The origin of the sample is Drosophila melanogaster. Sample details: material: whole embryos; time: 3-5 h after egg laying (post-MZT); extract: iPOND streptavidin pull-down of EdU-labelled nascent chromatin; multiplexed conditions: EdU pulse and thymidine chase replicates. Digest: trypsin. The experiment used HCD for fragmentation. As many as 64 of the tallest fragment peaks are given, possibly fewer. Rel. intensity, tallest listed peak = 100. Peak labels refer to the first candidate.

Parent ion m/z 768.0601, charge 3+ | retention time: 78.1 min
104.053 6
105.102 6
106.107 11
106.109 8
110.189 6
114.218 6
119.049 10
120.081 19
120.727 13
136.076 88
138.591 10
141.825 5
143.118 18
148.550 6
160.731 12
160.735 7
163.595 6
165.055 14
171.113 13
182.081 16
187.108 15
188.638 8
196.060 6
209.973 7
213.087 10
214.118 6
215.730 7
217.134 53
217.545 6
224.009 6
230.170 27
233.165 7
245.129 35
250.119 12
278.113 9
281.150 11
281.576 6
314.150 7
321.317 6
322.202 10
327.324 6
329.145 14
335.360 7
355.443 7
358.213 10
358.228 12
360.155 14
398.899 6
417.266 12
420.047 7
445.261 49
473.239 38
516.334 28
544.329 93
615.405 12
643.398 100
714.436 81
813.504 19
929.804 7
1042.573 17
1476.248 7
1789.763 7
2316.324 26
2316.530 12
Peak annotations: {"y_1": 182.081, "y_2": 281.150, "b_2": 358.228, "b_3": 445.261, "b_4": 544.329, "b_5": 643.398, "b_6": 714.436, "b_7": 813.504, "b_9": 1042.573, "a_3": 417.266, "a_4": 516.334, "a_5": 615.405, "internal-VA-CO": 143.118, "internal-VA": 171.113, "internal-SV": 187.108, "internal-DP": 213.087, "internal-VN": 214.118, "internal-PF-CO": 217.134, "internal-PF": 245.129, "internal-NY-CO": 250.119, "internal-NY": 278.113, "internal-VND": 329.145, "internal-PFI": 358.213, "internal-DPF": 360.155, "internal-DPFI": 473.239, "imm M": 104.053, "imm F": 120.081, "imm Y": 136.076, "tag ion": 230.170}
Possible peptides:
1) [+229.1629]-GASVVAVNDPFIDVNYMVY 99%
Formula: C103[13C]4H161N22[15N]O31S
Theoretical neutral mass: 2301.1554 Da
Precursor mass error: +1.3 ppm
Explained intensity: 74%
Bonds covered: 9 of 18
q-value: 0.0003
Source protein: Glyceraldehyde-3-phosphate dehydrogenase 1 (Gapdh1, P07486)
Species: Drosophila melanogaster
Observed mass: 2301.158 Da
Cleavage: one end was not made by the enzyme
Stretches of unproven order: G1-A2, N8-D9, P10-M17